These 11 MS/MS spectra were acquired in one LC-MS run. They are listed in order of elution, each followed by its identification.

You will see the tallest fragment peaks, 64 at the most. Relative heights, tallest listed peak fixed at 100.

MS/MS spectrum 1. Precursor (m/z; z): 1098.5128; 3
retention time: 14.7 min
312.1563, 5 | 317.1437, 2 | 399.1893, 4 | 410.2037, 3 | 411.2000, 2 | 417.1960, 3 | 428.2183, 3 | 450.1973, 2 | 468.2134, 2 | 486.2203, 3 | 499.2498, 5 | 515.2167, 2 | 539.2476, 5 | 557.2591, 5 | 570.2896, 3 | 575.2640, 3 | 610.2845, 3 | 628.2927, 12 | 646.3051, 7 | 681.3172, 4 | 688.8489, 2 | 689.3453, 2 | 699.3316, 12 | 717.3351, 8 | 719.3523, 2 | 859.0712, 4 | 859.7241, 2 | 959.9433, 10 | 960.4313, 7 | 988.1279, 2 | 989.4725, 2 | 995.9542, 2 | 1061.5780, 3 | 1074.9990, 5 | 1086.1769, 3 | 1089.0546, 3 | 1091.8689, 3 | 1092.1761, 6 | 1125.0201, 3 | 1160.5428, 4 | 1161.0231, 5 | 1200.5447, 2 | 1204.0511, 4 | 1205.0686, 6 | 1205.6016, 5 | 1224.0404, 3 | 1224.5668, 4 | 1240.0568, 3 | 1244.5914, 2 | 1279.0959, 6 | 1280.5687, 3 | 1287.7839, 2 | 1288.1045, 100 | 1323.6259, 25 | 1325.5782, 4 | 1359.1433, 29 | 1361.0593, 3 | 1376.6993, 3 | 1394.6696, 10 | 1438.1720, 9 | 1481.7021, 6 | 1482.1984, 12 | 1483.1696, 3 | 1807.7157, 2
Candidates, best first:
* ESLSSAAAPASATSAAPSEGGDEADERREGVTSK via the M+2 peak: 90%
Taxon: Myxococcus xanthus | Observed mass: 3292.517 Da (M+2 peak)
Identified fragments: 1288.1045 y26++; 1359.1433 y28++; 1323.6259 y27++; 699.3316 b8-H2O; 1482.1984 y31++ isotope; 628.2927 b7-H2O; 1394.6696 y29++; 959.9433 y18++; 1438.1720 y30++; 717.3351 b8; 646.3051 b7; 1279.0959 y26-H2O++; 1481.7021 y31++; 1092.1761 precursor-NH3+++; 557.2591 b6-H2O; 312.1563 b3-H2O; 399.1893 b4-H2O; 1204.0511 y24++; 1160.5428 y23++; 1061.5780 y9; 428.2183 int(PASAT); 1091.8689 precursor-H2O+++; 1376.6993 y12; 1125.0201 y22++; 575.2640 b6; 486.2203 b5-H2O; 417.1960 b4; 689.3453 y12++ isotope; 688.8489 y12++; 988.1279 y31+++

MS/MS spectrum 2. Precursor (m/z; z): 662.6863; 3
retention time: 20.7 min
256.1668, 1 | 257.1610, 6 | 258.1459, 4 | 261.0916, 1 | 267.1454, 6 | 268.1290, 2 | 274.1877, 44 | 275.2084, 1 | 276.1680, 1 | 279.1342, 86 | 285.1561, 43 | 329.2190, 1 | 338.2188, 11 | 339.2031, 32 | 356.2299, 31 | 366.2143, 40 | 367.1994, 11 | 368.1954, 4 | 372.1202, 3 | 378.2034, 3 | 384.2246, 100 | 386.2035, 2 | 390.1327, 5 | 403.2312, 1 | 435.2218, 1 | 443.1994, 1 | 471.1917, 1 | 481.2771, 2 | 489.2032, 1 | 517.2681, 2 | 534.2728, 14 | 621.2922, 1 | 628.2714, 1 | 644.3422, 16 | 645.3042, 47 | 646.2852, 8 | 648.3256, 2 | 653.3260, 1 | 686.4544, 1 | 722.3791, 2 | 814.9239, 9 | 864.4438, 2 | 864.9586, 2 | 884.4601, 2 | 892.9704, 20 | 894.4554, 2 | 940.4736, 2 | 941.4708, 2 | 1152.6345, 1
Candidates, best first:
* SIGVGQYQHDVDQGLLKK via the M+1 peak: 90%
Taxon: Myxococcus xanthus | Observed mass: 1985.037 Da (M+1 peak)
Identified fragments: 339.2031 b4-H2O; 892.9704 y16++; 814.9239 y14++; 258.1459 b3; 864.4438 y15++; 722.3791 y12++; 884.4601 y16-NH3++; 275.2084 y2; 686.4544 y6; 1152.6345 y10

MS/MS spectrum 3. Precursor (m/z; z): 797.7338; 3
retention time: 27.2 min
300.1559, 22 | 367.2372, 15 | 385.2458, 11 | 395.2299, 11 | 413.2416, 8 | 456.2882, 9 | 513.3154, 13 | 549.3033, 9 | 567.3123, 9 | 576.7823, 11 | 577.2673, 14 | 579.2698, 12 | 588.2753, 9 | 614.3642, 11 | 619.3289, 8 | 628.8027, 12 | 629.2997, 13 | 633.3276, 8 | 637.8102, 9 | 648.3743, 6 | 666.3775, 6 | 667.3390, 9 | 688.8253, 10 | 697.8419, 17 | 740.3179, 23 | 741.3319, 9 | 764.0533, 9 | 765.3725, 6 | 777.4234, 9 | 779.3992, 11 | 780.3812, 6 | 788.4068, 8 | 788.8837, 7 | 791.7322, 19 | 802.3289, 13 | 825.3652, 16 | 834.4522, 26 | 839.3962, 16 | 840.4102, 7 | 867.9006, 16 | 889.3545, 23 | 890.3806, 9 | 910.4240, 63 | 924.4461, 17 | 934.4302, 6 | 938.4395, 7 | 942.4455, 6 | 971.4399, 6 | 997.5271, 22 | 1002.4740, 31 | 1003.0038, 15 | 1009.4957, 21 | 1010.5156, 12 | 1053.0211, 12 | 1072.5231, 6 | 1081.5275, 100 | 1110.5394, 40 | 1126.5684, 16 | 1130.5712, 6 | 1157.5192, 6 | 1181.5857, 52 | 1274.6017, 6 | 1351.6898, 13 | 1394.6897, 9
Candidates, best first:
* TKGTGVISAEDAIEYGYTGPALR plus a sodium ion in place of a proton (+21.982 Da), site not determined: 90%
Taxon: Myxococcus xanthus | Observed mass: 2390.180 Da
Identified fragments: 1081.5275 b11; 1002.4740 y19++; 834.4522 y8; 997.5271 y9; 300.1559 int(DAI); 791.7322 precursor-H2O+++; 924.4461 y17++; 697.8419 b14++; 1126.5684 y10; 867.9006 y16++; 513.3154 y5; 1053.0211 y20++; 576.7823 b12++; 614.3642 y6; 688.8253 b14-H2O++; 777.4234 y7; 456.2882 y4; 1394.6897 b14; 764.0533 y22+++; 633.3276 b13++; 1072.5231 y21-H2O++

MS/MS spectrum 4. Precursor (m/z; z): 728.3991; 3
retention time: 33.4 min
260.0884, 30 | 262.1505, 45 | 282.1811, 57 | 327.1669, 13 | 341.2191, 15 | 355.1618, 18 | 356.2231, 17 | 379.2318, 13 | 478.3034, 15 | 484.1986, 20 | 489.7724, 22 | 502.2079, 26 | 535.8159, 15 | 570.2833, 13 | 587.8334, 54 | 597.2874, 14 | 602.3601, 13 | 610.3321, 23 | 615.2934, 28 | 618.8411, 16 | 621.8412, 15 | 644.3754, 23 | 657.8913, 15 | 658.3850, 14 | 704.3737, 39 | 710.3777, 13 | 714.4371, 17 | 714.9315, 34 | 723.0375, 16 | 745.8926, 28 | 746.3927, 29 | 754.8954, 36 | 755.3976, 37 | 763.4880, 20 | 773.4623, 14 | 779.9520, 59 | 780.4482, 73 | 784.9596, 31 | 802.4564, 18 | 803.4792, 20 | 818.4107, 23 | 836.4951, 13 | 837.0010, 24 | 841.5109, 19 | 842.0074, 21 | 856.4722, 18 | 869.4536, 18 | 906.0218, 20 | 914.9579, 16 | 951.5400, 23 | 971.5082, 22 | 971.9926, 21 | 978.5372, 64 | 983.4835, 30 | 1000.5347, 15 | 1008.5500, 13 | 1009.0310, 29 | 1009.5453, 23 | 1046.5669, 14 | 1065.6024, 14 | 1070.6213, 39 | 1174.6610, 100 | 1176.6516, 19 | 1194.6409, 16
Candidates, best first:
* DGSLELLPALPVPEGRPTPPK: 90%
Taxon: Myxococcus xanthus | Observed mass: 2182.175 Da
Identified fragments: 1174.6610 y11; 978.5372 y9; 282.1811 int(LPA); 587.8334 y11++; 784.9596 y15++; 260.0884 b3; 615.2934 b6; 1009.5453 b10; 644.3754 y12++; 489.7724 y9++; 842.0074 y16++ isotope; 484.1986 b5-H2O; 906.0218 y17++; 841.5109 y16++; 355.1618 b4-H2O; 341.2191 y3; 478.3034 int(PALPV); 597.2874 b6-H2O; 710.3777 b7-H2O; 379.2318 int(PALP)

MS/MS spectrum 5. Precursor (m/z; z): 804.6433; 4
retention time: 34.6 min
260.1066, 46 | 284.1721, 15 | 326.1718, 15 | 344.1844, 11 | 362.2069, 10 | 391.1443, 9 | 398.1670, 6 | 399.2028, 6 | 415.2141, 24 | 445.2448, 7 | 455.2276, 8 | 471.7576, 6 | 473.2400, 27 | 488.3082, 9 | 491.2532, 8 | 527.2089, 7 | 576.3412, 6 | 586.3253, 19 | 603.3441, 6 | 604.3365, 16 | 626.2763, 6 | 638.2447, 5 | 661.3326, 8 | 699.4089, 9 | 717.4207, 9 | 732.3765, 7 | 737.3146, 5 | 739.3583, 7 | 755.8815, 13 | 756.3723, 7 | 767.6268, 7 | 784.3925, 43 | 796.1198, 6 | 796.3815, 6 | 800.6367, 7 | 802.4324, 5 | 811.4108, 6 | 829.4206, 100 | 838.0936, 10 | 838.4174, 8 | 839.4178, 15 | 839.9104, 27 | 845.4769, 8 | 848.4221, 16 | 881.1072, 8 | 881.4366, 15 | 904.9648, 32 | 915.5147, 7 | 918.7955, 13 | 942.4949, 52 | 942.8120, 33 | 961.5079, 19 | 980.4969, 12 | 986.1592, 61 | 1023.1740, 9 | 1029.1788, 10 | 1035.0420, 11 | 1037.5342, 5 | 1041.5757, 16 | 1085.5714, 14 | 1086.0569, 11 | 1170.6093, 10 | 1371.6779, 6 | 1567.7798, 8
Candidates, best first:
* MQMALESVDHTAASIEEEAEKIQAN(deam)ELVK: 85%
* something else: 15%
Taxon: Myxococcus xanthus | Observed mass: 3214.544 Da
Identified fragments: 986.1592 y27+++; 942.4949 y17-H2O++; 260.1066 b2; 881.4366 y24+++ isotope; 918.7955 y25+++; 838.0936 y23+++; 391.1443 b3; 488.3082 y4; 881.1072 y24+++; 915.5147 y8; 603.3441 y5; 1037.5342 y19++; 802.4324 y7

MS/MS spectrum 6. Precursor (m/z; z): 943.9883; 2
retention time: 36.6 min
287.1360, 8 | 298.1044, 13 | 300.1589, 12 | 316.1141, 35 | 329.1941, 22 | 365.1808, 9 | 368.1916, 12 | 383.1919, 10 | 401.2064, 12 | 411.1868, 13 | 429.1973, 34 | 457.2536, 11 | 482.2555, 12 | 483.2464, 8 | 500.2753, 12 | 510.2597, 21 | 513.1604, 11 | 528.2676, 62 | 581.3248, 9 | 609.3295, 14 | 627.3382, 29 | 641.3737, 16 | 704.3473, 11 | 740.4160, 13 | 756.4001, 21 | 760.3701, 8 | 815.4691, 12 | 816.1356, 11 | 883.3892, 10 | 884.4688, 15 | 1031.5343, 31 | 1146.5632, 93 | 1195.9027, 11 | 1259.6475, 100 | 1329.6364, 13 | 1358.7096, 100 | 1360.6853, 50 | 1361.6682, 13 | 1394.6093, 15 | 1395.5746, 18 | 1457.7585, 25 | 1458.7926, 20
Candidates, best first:
* EGELVVIDFQDALQGPR via the M+1 peak: 99%
Taxon: Myxococcus xanthus | Observed mass: 1885.962 Da (M+1 peak)
Identified fragments: 1259.6475 y11; 1358.7096 y12; 1146.5632 y10; 528.2676 b5; 316.1141 b3; 429.1973 b4; 1031.5343 y9; 627.3382 b6; 1457.7585 y13; 329.1941 y3; 510.2597 b5-H2O; 756.4001 y7; 641.3737 y6; 884.4688 y8; 609.3295 b6-H2O; 298.1044 b3-H2O; 740.4160 b7; 411.1868 b4-H2O; 500.2753 a5; 401.2064 a4; 457.2536 y4

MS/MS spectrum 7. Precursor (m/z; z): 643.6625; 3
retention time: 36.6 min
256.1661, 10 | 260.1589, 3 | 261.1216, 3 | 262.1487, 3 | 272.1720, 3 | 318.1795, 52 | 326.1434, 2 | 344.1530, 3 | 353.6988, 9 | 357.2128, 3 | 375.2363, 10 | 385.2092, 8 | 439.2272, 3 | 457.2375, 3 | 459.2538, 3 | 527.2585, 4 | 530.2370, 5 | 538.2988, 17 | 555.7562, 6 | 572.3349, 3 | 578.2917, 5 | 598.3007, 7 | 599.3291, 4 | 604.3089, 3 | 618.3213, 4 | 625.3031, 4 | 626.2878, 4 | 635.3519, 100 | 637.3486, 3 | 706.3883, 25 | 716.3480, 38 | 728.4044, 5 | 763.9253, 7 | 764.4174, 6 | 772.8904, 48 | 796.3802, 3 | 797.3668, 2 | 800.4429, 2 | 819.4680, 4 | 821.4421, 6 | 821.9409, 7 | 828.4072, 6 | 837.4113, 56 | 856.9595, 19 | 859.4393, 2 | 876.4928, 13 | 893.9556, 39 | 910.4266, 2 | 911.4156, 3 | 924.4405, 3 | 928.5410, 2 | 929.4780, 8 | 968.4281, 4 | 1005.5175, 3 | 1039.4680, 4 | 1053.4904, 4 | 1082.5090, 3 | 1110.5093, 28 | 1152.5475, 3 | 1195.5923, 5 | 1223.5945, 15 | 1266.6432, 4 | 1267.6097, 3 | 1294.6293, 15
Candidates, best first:
* AALELFEQEGLAPYLSR, carrying a sodium ion in place of a proton (+21.982 Da) at an undetermined site: 90%
Taxon: Escherichia coli | Observed mass: 1927.966 Da
Identified fragments: 635.3519 y5; 837.4113 y14++; 318.1795 y5++; 772.8904 y13++; 893.9556 y15++; 716.3480 y12++; 1110.5093 b10; 706.3883 y6; 538.2988 y4; 1294.6293 b12; 1223.5945 b11; 876.4928 y8; 375.2363 y3; 256.1661 b3; 353.6988 y6++; 385.2092 b4; 929.4780 y16++; 828.4072 y14-H2O++; 1195.5923 a11; 1266.6432 a12; 819.4680 y7; 618.3213 y5-NH3; 1053.4904 b9; 261.1216 int(PY); 357.2128 a4; 924.4405 b8; 796.3802 b7; 262.1487 y2; 1082.5090 a10

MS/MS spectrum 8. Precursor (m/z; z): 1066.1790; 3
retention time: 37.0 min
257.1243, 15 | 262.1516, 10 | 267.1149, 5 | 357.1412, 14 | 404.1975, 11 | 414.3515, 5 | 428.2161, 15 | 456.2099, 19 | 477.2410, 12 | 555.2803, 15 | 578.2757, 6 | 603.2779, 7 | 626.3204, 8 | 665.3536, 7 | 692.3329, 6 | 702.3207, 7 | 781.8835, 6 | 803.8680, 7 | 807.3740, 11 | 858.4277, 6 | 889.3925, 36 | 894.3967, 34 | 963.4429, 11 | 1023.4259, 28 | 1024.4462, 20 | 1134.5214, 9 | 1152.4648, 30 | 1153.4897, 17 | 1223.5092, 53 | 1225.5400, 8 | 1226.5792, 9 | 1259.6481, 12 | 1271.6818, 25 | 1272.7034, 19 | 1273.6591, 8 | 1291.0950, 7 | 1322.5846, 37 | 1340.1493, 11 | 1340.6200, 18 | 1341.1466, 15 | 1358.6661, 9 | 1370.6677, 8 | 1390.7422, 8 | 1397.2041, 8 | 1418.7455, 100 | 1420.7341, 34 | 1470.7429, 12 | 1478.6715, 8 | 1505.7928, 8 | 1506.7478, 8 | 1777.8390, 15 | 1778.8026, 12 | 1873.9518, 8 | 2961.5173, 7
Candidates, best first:
* ANAFIVEALRDAFPSDGVVAEESDNTSGASR via the M+1 peak: 99%
Taxon: Myxococcus xanthus | Observed mass: 3195.515 Da (M+1 peak)
Identified fragments: 1418.7455 b13; 1223.5092 y12; 1322.5846 y13; 889.3925 y18++; 894.3967 y9; 1152.4648 y11; 1023.4259 y10; 1271.6818 b12; 456.2099 int(PSDGV); 555.2803 int(PSDGVV); 257.1243 b3; 357.1412 int(PSDG); 477.2410 y5; 807.3740 y8; 1340.1493 y26++; 404.1975 b4; 262.1516 y2; 1873.9518 b18; 1478.6715 y15; 1390.7422 a13; 702.3207 y14-H2O++; 692.3329 y7

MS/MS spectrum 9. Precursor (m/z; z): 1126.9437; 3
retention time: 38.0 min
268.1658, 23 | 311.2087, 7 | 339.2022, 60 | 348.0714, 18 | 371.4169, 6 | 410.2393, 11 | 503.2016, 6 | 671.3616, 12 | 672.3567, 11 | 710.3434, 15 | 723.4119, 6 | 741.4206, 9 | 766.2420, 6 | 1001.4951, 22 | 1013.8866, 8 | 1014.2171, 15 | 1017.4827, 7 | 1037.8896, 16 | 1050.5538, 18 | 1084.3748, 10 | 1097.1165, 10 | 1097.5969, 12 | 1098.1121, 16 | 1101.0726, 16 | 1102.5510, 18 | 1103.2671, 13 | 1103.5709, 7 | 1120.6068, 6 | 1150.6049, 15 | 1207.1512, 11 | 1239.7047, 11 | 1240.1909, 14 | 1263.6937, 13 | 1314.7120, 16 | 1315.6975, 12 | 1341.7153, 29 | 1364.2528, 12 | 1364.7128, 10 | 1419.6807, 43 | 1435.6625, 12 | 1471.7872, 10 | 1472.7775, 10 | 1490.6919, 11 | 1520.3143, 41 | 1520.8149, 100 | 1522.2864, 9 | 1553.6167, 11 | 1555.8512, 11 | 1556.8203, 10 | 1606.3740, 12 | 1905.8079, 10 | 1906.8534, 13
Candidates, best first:
* APVAPSEVTLLVTGGAFGQLQPSEGKGGAAELLGR via the M+1 peak: 90%
Taxon: Myxococcus xanthus | Observed mass: 3377.809 Da (M+1 peak)
Identified fragments: 1520.8149 y31++ isotope; 339.2022 b4; 1520.3143 y31++; 1341.7153 y14; 268.1658 b3; 1050.5538 y22++; 1101.0726 y23++; 1150.6049 y24++; 1263.6937 y26++; 671.3616 y14++; 1207.1512 y25++; 1471.7872 y30++; 311.2087 a4; 1120.6068 precursor-H2O+++

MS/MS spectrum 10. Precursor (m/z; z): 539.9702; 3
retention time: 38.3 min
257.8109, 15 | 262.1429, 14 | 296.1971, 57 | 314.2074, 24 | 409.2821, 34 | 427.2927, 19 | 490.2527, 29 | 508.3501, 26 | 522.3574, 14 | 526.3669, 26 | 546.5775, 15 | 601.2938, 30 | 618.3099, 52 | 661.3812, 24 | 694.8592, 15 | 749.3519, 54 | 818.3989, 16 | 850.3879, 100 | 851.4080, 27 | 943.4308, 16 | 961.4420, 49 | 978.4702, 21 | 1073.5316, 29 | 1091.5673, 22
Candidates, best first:
* VLVTLLQTMQDLDK via the M+1 peak: 98%
Taxon: Myxococcus xanthus | Observed mass: 1616.889 Da (M+1 peak)
Identified fragments: 850.3879 y7; 296.1971 int(LVT-H2O); 749.3519 y6; 618.3099 y5; 961.4420 y8-NH3; 601.2938 y5-NH3; 490.2527 y4; 1073.5316 y9-H2O; 526.3669 b5; 508.3501 b5-H2O; 314.2074 int(LVT); 978.4702 y8; 427.2927 int(LVTL); 262.1429 y2

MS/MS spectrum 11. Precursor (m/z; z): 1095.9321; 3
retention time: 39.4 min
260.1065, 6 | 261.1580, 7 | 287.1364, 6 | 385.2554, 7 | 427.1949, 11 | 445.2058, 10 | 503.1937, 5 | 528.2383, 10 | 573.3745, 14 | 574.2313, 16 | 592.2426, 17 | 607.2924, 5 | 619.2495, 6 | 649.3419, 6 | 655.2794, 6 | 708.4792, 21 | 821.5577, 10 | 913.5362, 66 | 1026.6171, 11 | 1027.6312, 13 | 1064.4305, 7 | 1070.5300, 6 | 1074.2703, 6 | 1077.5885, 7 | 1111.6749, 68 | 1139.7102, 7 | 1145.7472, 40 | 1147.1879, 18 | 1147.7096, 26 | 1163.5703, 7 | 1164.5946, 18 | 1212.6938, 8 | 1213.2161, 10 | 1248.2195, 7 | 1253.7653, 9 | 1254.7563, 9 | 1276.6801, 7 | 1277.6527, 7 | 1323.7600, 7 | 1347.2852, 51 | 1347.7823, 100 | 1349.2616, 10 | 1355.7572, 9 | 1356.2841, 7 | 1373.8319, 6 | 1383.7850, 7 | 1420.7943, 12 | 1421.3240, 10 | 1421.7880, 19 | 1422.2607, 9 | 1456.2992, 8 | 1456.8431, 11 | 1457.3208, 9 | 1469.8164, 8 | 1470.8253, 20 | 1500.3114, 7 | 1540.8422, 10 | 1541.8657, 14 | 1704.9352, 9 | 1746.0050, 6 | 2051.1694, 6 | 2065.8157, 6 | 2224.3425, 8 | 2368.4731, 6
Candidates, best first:
* GSAASAM(ox)PTAMAPPGLINKEDIPQVLPILPLR via the M+1 peak: 90%
Observed mass: 3284.774 Da (M+1 peak)
Identified fragments: 1347.7823 y25++ isotope; 1111.6749 y20++; 1347.2852 y25++; 1145.7472 y10; 708.4792 y6; 1147.1879 y21++; 592.2426 b7; 574.2313 b7-H2O; 573.3745 y10++; 1420.7943 y26++; 427.1949 b6-H2O; 445.2058 b6; 821.5577 y7; 528.2383 b7-CH4SO; 1212.6938 y22++; 1456.2992 y27++; 385.2554 y3; 1248.2195 y23++; 1373.8319 y12; 1070.5300 b22++; 287.1364 b4; 1074.2703 precursor-CH4SO+++

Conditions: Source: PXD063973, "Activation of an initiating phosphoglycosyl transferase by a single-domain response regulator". This sample is of Myxococcus xanthus DK 1622 origin. Sample conditions: strain: DK1622 background; material: cells. Peptides were produced with trypsin as the protease. For these measurements the instrument was Orbitrap Exploris 480 and fragmentation was done by HCD.